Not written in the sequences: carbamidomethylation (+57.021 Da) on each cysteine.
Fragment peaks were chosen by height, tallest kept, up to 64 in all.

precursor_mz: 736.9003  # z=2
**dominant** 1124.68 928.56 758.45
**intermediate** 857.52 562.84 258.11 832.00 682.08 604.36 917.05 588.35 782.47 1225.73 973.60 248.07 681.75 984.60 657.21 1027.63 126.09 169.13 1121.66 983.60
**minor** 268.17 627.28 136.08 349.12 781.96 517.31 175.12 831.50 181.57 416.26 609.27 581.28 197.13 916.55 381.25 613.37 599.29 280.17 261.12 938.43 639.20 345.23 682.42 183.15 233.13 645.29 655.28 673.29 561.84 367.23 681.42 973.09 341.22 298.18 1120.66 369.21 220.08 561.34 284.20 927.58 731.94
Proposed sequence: SCTPVAVK[Acetyl]ATAGLR
Assignment confidence: 99%
Modified residues: acetylation on K8
Formula: C62H109N19O20S
Error: +3.0 ppm
Intensity explained: 57%
Backbone bonds with an ion: 11 of 13
Protein match: Guanosine-diphosphatase (GDA1, P32621)
Protein's organism: Saccharomyces cerevisiae
Order not shown by the fragments: S1-C2, G12-L13
Fragment annotation:
1124.68: y11
928.56: y9
758.45: y7
857.52: y8
562.84: y11²⁺
604.36: y12-H2O²⁺
588.35: y6
1225.73: y12
248.07: b2
1027.63: y10
126.09: immonium K(ac)-NH3
169.13: int(PV-CO)
268.17: int(PVA)
349.12: b3
517.31: y5
175.12: y1
416.26: y4
197.13: int(PV)
613.37: y12²⁺
280.17: int(TPV-H2O)
345.23: y3
367.23: int(PVAV)
341.22: int(AVK[Acetyl])
298.18: int(TPV)
369.21: int(TPVA)
220.08: a2

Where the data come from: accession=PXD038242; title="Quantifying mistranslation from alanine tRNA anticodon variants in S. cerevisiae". The sample is from Saccharomyces cerevisiae. The study measures how much alanine is wrongly incorporated into yeast proteins when cells express one of 57 alanine tRNAs with altered anticodons. Each strain carries a single-copy plasmid with one tRNA variant under doxycycline induction, and the proteome is analysed by LC-MS/MS to detect substitutions of the codon-specified amino acid by alanine. The proteins were cleaved with trypsin. Spectra from Orbitrap Eclipse, fragmentation method HCD.